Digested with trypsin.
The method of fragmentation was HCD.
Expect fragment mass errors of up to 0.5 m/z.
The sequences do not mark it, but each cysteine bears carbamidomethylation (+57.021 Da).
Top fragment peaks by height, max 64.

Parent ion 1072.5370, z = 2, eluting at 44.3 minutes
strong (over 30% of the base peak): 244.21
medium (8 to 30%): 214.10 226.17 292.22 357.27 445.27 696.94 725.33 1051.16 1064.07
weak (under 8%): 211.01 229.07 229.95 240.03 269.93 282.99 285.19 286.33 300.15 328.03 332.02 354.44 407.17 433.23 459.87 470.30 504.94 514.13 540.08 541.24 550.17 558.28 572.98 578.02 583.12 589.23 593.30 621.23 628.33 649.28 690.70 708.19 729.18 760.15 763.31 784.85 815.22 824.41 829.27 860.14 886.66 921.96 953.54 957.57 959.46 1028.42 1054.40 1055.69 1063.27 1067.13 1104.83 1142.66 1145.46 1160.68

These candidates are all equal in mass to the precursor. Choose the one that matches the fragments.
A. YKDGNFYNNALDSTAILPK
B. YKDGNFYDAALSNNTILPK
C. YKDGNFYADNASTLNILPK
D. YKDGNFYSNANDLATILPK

Best fit: A

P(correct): 0.99
Peak assignments:
mz,ion
244.21,y2 +PK
357.27,y3 +L
470.30,y4 +I
957.57,y9
1142.66,y11 +NA
292.22,b2 +YK
407.17,b3 +D
725.33,b6 +GNF
226.17,y2-H2O